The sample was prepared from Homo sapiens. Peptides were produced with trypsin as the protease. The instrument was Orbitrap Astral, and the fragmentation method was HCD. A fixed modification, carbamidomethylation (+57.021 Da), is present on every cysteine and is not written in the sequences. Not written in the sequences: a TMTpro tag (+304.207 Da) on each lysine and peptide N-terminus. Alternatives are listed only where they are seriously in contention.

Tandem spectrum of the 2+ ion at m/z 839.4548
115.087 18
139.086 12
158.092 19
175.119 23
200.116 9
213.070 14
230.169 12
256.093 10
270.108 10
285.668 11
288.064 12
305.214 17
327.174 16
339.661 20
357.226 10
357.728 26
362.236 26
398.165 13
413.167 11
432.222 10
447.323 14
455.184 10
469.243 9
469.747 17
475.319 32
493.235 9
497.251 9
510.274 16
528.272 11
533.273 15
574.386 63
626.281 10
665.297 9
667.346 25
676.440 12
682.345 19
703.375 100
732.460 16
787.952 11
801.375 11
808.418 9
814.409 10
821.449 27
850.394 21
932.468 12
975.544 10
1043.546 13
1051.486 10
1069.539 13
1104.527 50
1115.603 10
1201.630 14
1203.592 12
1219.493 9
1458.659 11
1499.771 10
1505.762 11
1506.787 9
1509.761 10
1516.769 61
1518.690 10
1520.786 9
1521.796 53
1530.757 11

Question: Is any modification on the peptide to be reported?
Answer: None.

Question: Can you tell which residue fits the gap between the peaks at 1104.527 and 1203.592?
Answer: The residue matching the gap of 99.065 is valine (V), residue mass 99.068.

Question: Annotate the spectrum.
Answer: y1-NH3 (158.092), y1 (175.119), whole tag (305.214), b1 (362.236), y3 (432.222), a2 (447.323), b2 (475.319), y4-NH3 (528.272), b3 (574.386), y6 (703.375), b5 (732.460), y7-NH3 (801.375), b7 (975.544), y10 (1104.527), b9-H2O (1115.603), y11 (1203.592)

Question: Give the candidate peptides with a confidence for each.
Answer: GIVSAQDASLQER (confidence 99%)

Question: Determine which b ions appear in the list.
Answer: b1, b2, b3, b5 and b7.

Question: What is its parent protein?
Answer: Centriolar coiled-coil protein of 110 kDa (CCP110, O43303), residues 846 to 858.

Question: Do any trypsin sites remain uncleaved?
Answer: None.